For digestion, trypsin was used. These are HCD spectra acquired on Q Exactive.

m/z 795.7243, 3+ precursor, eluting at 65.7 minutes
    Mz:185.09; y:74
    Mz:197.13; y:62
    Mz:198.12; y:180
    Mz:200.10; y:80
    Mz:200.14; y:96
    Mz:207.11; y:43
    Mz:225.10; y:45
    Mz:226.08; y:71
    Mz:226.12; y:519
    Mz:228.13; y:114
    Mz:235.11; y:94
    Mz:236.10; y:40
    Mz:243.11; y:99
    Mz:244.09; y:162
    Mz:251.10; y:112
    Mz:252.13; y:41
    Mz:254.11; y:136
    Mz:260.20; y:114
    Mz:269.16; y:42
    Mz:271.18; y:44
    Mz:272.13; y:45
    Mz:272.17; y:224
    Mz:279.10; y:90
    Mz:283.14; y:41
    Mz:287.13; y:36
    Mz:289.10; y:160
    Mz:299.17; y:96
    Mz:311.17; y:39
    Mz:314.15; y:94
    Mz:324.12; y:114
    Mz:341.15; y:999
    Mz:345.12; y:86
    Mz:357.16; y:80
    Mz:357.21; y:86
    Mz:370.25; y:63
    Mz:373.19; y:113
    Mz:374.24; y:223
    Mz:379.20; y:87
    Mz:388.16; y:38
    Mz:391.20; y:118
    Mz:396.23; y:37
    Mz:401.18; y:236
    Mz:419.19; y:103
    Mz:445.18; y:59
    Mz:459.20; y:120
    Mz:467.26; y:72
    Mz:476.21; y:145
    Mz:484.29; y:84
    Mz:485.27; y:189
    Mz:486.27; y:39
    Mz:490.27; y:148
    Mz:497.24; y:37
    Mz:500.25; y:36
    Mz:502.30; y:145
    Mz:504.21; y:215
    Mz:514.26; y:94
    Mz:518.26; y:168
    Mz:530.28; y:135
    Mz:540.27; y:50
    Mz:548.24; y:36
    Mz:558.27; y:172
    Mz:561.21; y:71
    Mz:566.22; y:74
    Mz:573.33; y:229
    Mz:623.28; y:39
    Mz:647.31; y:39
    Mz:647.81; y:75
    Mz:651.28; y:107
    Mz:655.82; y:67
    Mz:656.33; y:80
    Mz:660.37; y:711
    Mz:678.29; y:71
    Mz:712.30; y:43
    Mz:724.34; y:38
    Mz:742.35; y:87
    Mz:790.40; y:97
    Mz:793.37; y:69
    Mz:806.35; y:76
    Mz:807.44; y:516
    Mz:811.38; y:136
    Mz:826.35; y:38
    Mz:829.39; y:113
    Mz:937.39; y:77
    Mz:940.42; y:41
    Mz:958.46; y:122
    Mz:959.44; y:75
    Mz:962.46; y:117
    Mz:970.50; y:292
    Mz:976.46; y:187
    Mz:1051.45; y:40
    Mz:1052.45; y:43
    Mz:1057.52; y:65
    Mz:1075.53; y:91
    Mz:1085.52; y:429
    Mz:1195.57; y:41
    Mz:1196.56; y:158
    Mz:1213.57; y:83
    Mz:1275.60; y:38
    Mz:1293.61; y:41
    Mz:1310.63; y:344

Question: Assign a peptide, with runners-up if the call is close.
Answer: VGIGAC[+57.0215]PSSFVPQDYFSAQNIK
Conf.: 99%
Also possible: n/a

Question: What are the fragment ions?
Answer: 260.20 y2 +IK | 374.24 y3 +N | 502.30 y4 +Q | 573.33 y5 +A | 660.37 y6 +S | 807.44 y7 +F | 970.50 y8 +Y | 1085.52 y9 +D | 1213.57 y10 +Q | 1310.63 y11 +P | 655.82 y11++ | 558.27 b6 | 742.35 b8 +PS | 829.39 b9 +S | 976.46 b10 +F | 1075.53 b11 +V | 357.21 y3-NH3 | 484.29 y4-H2O | 485.27 y4-NH3 | 790.40 y7-NH3 | 1195.57 y10-H2O | 1196.56 y10-NH3 | 1293.61 y11-NH3 | 647.31 y11-NH3++ | 724.34 b8-H2O | 811.38 b9-H2O | 958.46 b10-H2O | 1057.52 b11-H2O | 530.28 a6 | 228.13 int. GIG | 254.11 int. PSS-H2O | 272.13 int. PSS | 287.13 int. SAQ | 289.10 int. GAC[+57.0215] | 299.17 int. GIGA | 314.15 int. AQN | 341.15 int. PQD | 345.12 int. C[+57.0215]PS | 401.18 int. SAQN | 419.19 int. PSSF | 504.21 int. PQDY | 518.26 int. PSSFV | 651.28 int. PQDYF

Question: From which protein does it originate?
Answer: Adenylosuccinate synthetase (LMXM_13_1190, E9APE3), residues 475 to 496.